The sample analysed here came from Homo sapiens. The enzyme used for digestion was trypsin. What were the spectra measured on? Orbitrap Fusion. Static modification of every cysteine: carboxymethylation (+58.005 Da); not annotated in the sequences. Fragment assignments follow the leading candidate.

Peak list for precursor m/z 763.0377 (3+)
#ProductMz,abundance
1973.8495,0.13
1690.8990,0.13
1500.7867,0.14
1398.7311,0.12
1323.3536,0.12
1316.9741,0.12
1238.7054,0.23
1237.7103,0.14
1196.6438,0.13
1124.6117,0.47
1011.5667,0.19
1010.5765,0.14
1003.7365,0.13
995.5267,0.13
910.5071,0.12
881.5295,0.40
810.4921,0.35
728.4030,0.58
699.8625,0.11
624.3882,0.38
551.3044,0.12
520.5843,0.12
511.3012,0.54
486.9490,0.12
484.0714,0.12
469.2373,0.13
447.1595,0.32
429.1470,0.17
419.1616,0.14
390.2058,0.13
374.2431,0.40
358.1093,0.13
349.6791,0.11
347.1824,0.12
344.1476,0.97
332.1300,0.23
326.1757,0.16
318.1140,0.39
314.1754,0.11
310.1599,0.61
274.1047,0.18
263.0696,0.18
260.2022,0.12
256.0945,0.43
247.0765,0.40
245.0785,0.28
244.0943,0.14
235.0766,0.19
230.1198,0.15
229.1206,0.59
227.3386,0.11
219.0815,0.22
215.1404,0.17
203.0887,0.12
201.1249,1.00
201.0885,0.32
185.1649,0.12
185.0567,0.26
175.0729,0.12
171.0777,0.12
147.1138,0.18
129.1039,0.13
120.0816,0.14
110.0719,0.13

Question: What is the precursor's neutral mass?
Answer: 2286.091 Da. Working: subtract the proton mass 1.00728 from the m/z, then multiply by 3.

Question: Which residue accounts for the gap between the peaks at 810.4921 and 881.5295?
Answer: A gap of 71.0374 fits alanine (A), residue mass 71.0371.

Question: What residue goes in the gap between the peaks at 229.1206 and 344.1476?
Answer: The spacing of 115.0270 matches aspartate (D), whose residue mass is 115.0269.

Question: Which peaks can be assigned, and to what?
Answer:
- 147.1138: y1 +K
- 260.2022: y2 +L
- 374.2431: y3 +N
- 511.3012: y4 +H
- 624.3882: y5 +L
- 810.4921: y7 +SV
- 881.5295: y8 +A
- 1010.5765: y9 +E
- 1124.6117: y10 +N
- 1237.7103: y11 +L
- 1398.7311: y12 +C
- 699.8625: y12^2
- 229.1206: b2 +VE
- 344.1476: b3 +D
- 129.1039: y1-H2O
- 201.1249: a2
- 314.1754: internal-AEL
- 318.1140: internal-DMA
- 332.1300: internal-MAE
- 447.1595: internal-EDMA
- 110.0719: imm(H)

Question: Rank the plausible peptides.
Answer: VEDMAELTCLNEASVLHNLK
P(correct): 99%

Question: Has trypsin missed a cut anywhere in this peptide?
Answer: Count: 0.

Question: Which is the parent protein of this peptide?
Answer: Myosin-10 (MYH10, P35580), residues 87 to 106; the same sequence is also encoded elsewhere (other genes: 1).